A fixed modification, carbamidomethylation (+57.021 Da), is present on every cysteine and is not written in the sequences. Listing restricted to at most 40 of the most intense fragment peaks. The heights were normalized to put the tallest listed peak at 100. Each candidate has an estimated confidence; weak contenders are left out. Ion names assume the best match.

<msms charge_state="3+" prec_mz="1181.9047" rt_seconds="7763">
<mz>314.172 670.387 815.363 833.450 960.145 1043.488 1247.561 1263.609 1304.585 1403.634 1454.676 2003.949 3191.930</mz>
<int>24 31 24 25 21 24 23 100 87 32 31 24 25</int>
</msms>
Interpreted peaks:
ion	m/z
b3	314.172
y6	815.363
y8	1043.488
y10	1247.561
y11	1304.585
y12	1403.634
y17	2003.949
ID: VVDIDADYVCYKVPNEFIVGFGLDYAENYR, toss-up

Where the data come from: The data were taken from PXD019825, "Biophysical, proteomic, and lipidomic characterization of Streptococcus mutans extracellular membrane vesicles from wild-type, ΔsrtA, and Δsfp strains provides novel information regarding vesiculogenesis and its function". Species of origin: Streptococcus mutans serotype C. Sample details: material: cytoplasmic membrane; medium: Terleckyj defined medium; genotype: sfp deletion. Digest: trypsin. Measured on Q Exactive HF.